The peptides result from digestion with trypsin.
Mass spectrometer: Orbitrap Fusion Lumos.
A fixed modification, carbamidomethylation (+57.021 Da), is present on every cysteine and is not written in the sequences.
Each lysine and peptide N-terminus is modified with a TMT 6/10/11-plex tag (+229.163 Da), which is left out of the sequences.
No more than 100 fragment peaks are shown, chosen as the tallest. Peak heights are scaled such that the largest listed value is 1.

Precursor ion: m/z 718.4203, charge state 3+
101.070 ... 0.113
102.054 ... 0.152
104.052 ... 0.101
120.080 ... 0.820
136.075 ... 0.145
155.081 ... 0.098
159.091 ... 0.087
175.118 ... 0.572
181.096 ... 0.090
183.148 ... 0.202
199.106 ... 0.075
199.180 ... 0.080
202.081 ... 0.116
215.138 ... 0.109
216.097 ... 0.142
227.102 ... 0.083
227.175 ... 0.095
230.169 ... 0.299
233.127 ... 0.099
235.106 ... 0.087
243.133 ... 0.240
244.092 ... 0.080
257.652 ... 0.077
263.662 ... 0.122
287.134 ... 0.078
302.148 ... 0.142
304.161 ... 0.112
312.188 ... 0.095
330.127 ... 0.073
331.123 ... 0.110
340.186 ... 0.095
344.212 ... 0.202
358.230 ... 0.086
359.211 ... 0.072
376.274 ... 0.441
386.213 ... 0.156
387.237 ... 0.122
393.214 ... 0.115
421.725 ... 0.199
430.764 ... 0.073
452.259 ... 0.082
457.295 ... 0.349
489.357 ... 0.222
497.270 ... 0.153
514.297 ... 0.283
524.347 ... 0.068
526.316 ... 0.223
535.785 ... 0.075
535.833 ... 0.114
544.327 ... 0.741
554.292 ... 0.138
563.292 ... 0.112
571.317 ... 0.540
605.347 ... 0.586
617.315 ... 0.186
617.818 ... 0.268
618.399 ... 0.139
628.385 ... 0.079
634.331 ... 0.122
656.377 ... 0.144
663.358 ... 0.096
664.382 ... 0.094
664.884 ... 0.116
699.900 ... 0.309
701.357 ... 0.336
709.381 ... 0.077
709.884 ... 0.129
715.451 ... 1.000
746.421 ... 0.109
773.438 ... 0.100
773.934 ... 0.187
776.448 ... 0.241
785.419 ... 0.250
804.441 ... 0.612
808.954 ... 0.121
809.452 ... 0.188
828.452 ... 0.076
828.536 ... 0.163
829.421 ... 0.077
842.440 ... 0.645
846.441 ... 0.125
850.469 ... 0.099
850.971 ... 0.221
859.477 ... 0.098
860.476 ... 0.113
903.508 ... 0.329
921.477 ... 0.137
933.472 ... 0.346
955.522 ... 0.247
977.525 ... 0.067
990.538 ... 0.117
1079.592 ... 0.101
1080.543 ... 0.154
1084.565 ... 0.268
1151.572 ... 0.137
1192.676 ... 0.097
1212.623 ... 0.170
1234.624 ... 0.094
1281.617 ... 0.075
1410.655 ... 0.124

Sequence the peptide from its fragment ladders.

For precursor m/z 718.4203 and charge 3+: neutral mass 2152.239 Da.

Start at 19.018 (water plus a proton) and follow the y series from the C-terminus:
y1 376.274: +357.256 = K(+229.16)
y2 489.357: +113.083 = L/I
y3 618.399: +129.042 = E
y4 715.451: +97.052 = P
y5 828.536: +113.085 = L/I
Spacing between the final y ion and MH+: 1324.71 = residues not identified by this step

The b series goes from the N-terminus, and its starting value is a proton (1.007):
b 656.377: +655.370 = residues not identified by this step
b 785.419: +129.042 = E
b 842.440: +57.021 = G
b 955.522: +113.082 = L/I
b 1084.565: +129.043 = E
b 1212.623: +128.058 = Q

b 1212.623 plus y 828.536 differs from the neutral mass plus two protons by 113.09 = L/I

From these steps alone: [655.370 Da]EGLEQLLPELK. Each L may be isoleucine.

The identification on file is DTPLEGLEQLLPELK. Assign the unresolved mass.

(+229.16)-DTPL weighs 655.374, for the gap of 655.370.
Total: 2152.240 Da calculated, 2152.239 Da from the precursor.

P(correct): 0.99
Annotated peaks: imm. Q (101.070), imm. E (102.054), cleaved tag (230.169), y4^2 (358.230), y1 (376.274), y2 (489.357), y3 (618.399), a4 (628.385), b4 (656.377), y4 (715.451), b5 (785.419), y5 (828.536), b6 (842.440), b7 (955.522), b8 (1084.565), b9 (1212.623)